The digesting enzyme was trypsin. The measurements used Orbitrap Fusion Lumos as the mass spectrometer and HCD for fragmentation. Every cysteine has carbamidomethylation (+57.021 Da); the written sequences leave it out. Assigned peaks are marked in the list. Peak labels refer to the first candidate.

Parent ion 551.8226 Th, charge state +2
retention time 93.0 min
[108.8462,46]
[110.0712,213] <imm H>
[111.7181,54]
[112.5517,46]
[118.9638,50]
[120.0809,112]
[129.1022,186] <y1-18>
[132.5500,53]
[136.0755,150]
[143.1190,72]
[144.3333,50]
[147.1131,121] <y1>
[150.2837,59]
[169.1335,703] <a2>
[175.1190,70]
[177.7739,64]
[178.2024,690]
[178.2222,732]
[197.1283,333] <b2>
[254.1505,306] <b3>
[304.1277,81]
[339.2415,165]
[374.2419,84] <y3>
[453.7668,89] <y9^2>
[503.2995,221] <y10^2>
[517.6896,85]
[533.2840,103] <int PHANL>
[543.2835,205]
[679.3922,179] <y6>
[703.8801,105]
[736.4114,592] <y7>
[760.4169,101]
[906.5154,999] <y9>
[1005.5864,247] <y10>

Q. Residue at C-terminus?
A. Lysine (K)

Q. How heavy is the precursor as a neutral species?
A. 1101.631 Da, from (m/z − 1.00728) × 2.

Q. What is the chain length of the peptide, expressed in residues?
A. It contains 11 residues.

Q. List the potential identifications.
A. PVGIGPHANLK
Certainty: secure, 99%
Alternatives: nothing close

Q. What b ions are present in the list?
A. b2 and b3.

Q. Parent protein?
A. von Willebrand factor (VWF, A0A1D5R0L5), residues 1539 to 1549.

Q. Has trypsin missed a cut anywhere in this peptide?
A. Zero.